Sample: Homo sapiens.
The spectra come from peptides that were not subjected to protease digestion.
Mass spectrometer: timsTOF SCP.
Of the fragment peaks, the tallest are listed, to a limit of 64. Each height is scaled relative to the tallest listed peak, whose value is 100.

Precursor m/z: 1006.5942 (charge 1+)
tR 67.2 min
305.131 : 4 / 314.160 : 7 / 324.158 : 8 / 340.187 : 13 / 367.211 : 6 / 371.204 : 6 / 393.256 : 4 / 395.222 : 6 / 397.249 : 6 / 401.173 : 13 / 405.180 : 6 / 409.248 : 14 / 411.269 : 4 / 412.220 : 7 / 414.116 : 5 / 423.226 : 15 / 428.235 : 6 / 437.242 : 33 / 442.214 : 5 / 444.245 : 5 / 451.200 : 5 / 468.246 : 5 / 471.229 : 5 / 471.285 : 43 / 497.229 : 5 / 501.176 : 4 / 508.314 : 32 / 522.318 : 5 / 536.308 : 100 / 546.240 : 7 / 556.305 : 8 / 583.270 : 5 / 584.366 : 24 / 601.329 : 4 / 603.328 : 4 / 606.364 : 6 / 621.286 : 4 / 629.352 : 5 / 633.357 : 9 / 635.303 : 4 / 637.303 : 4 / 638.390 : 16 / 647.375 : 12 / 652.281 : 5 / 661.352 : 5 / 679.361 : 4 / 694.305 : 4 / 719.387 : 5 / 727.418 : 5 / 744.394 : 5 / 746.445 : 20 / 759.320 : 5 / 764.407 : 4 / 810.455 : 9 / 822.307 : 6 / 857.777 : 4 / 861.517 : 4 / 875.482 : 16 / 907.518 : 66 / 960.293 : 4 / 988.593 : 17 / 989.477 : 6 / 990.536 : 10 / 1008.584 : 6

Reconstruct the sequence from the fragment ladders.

The precursor has m/z 1006.5942 and charge 1+, which gives a neutral mass of 1005.587 Da.

y series (read from the C-terminus; start 19.018, water plus a proton):
y 471.285: +452.267 = an open gap
y 584.366: +113.081 = L/I
y 810.455: +226.089 = a gap that fits E + P (order open)
y 907.518: +97.063 = P
Subtract the last y ion from the whole peptide (MH+): 99.08 = V

b ions, from the N-terminus, starting at a proton (1.007):
b 423.226: +422.219 = an open gap
b 536.308: +113.082 = L/I
b 633.357: +97.049 = P
b 746.445: +113.088 = L/I
b 875.482: +129.037 = E
Remainder from the last b ion to MH+ minus water: 113.10 = L/I

The steps fix VP[gap 226.089]LPLEL, where a mass stands for residues that they leave open. Each L may be isoleucine.

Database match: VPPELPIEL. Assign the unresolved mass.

PE accounts for the 226.089 gap (calc. 226.095).
Its calculated mass is 1005.575 Da, and the precursor gives 1005.587.

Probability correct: 0.99
Explained peaks:
324.158 → int PPE
340.187 → int PEL
423.226 → b4
437.242 → int PPEL
471.285 → y4
508.314 → a5
536.308 → b5
584.366 → y5
633.357 → b6
647.375 → int PPELPI
679.361 → int PELPIE
746.445 → b7
810.455 → y7
875.482 → b8
907.518 → y8
988.593 → precursor-H2O